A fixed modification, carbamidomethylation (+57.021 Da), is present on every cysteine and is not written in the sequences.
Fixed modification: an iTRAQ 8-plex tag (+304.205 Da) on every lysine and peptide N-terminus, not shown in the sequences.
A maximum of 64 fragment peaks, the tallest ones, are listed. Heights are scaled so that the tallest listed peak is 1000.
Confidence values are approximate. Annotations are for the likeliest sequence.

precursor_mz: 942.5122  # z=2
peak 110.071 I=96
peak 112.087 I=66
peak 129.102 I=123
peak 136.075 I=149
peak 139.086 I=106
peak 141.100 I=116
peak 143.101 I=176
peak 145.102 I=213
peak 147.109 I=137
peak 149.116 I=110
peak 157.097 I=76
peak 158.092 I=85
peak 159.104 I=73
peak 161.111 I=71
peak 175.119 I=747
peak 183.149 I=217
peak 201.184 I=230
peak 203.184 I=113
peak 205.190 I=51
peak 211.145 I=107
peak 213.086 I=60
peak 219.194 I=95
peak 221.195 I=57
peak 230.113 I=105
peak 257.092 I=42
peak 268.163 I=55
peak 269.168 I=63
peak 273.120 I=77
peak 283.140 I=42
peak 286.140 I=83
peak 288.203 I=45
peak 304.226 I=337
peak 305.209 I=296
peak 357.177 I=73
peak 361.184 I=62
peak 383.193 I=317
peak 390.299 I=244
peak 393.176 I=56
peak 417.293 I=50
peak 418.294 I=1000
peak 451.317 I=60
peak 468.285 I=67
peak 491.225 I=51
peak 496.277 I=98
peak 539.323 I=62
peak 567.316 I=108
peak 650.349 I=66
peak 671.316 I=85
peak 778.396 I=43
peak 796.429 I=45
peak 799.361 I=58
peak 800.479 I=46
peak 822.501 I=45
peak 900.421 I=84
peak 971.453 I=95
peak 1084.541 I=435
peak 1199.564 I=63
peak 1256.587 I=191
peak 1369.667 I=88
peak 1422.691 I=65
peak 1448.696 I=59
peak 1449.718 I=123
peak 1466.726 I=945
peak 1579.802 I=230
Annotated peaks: 112.087 -> immonium R-NH3; 136.075 -> immonium Y; 158.092 -> y1-NH3; 175.119 -> y1; 183.149 -> int. PI-CO; 211.145 -> int. PI; 230.113 -> int. TQ; 268.163 -> int. PIG; 273.120 -> y2-NH3; 286.140 -> int. IGD; 305.209 -> cleaved tag; 357.177 -> int. GDLA; 361.184 -> y3; 383.193 -> int. PIGD; 390.299 -> a1; 393.176 -> int. TQY; 418.294 -> b1; 491.225 -> y4-NH3; 496.277 -> int. PIGDL; 567.316 -> int. PIGDLA; 671.316 -> y5; 799.361 -> y6; 800.479 -> b5; 900.421 -> y7; 971.453 -> y8; 1084.541 -> y9; 1199.564 -> y10; 1256.587 -> y11; 1369.667 -> y12; 1448.696 -> y13-H2O; 1449.718 -> y13-NH3; 1466.726 -> y13
Proposed peptides: {"LPIGDLATQYFADR": "99%"}
Mass error: +0.1 ppm; Backbone bonds with an ion: 11 of 13; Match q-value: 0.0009; From protein: T-complex protein 1 subunit eta (PHATRDRAFT_37131, B7G279); Protein positions: 292-305; Species: Phaeodactylum tricornutum

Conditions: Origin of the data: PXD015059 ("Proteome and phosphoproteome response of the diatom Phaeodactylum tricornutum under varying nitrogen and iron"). Derived from Phaeodactylum tricornutum. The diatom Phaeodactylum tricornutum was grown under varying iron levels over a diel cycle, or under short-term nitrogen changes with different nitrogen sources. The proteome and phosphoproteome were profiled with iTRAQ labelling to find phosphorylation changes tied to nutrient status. The sample: material: cells. The digesting enzyme was trypsin. MS/MS acquired on LTQ Orbitrap Velos.